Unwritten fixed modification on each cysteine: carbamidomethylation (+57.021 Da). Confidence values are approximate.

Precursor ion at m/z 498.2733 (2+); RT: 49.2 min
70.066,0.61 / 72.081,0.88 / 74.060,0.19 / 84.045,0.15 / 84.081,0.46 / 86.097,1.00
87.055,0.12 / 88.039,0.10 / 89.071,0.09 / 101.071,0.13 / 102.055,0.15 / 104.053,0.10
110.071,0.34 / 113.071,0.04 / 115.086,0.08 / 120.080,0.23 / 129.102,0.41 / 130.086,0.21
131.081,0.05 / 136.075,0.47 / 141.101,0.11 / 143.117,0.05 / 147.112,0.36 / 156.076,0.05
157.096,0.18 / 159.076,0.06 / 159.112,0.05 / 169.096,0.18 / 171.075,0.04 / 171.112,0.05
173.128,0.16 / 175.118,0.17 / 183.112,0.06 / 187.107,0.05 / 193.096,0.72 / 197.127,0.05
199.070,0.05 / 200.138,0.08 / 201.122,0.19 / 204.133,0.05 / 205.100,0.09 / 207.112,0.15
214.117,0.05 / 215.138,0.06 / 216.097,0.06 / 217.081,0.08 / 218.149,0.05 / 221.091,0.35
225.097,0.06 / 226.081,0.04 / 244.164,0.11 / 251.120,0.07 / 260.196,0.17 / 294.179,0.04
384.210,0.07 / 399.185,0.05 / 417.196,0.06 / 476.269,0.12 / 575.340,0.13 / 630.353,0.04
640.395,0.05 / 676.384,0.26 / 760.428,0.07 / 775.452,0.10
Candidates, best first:
#1 GYVTVSEIK [99%]
Modified residues: none
Precursor mass error: -1.5 ppm
Protein match: Vacuolar-sorting protein SNF8 (SNF8, A0A671WU69)
Location: 191-199
Measured neutral mass: 994.532 Da
Stretches of unproven order: G1-Y2, S6-E7
Annotation: 86.097 is imm. L/I, 72.081 is imm. V, 193.096 is a2, 136.075 is imm. Y, 84.081 is imm. K-NH3, 129.102 is y1-H2O, 147.112 is y1, 221.091 is b2, 676.384 is y6, 130.086 is y1-NH3, 74.060 is imm. T, 201.122 is internal-VT, 169.096 is internal-VS-H2O, 260.196 is y2, 173.128 is internal-VT-CO, 84.045 is imm. E-H2O, 102.055 is imm. E, 575.340 is y5, 476.269 is y4, 775.452 is y7, 217.081 is internal-SE, 183.112 is internal-VT-H2O, 417.196 is internal-TVSE, 199.070 is internal-SE-H2O, 159.112 is internal-VS-CO, 187.107 is internal-VS

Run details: The material is from Sparus aurata. Experimental condition: material: skin mucus; treatment: hypoxia. Proteolysis: trypsin. Acquired on Q Exactive.